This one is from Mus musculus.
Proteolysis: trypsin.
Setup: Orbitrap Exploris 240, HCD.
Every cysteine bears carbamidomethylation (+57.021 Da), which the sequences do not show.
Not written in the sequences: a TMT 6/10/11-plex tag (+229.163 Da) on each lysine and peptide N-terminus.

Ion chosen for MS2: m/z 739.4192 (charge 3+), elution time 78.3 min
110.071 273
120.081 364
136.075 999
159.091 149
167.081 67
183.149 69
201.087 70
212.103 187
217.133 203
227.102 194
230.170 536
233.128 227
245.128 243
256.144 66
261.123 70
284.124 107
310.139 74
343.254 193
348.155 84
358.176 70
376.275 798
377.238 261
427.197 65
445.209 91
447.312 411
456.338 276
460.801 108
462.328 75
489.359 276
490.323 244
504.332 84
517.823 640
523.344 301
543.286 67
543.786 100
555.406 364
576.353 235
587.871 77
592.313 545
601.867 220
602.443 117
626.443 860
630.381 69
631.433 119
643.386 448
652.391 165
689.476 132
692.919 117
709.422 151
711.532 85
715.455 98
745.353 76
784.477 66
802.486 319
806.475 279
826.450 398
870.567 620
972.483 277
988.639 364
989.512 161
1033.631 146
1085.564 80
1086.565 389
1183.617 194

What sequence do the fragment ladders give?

The precursor ion (m/z 739.4192, charge 3+) has a neutral mass of 2215.236 Da.

Start at 19.018 (water plus a proton) and follow the y series from the C-terminus:
y1 376.275: +357.257 = K(+229.16)
y2 447.312: +71.037 = A
y3 576.353: +129.041 = E
y5 826.450: +250.097 = a mass that would fit S + Y
y6 989.512: +163.062 = Y
y7 1086.565: +97.053 = P
y8 1183.617: +97.052 = P
From the last y ion up to MH+: 1032.63 = a gap, not read here

Reading from the N-terminal end, the b series starts at a proton (1.007):
b1 343.254: +342.247 = L/I with the terminal +229.16
b2 456.338: +113.084 = L/I
b3 555.406: +99.068 = V
b4 626.443: +71.037 = A
b6 870.567: +244.124 = a mass that would fit F + P, or L/I + M
b7 1033.631: +163.064 = Y

The steps fix LLVA[244.124 Da]YPPY[250.097 Da]EAK, where a mass stands for residues that they leave open. Read L as L or I.

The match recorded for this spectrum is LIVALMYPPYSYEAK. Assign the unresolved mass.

LM accounts for the 244.124 gap (calc. 244.125).
SY accounts for the 250.097 gap (calc. 250.095).
Peptide mass: 2215.237 Da (calculated).

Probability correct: 0.99
Assigned peaks: [(376.275, "y_1 +K"), (447.312, "y_2 +A"), (576.353, "y_3 +E"), (826.450, "y_5 +SY"), (989.512, "y_6 +Y"), (1086.565, "y_7 +P"), (543.786, "y_7++"), (1183.617, "y_8 +P"), (592.313, "y_8++"), (343.254, "b_1 +L"), (456.338, "b_2 +I"), (555.406, "b_3 +V"), (626.443, "b_4 +A"), (870.567, "b_6 +LM"), (1033.631, "b_7 +Y"), (972.483, "y_6-NH3"), (201.087, "internal EA"), (233.128, "internal YP-CO"), (261.123, "internal YP"), (348.155, "internal PYS"), (358.176, "internal YPP"), (445.209, "internal PPYS"), (136.075, "imm Y"), (230.170, "whole tag")]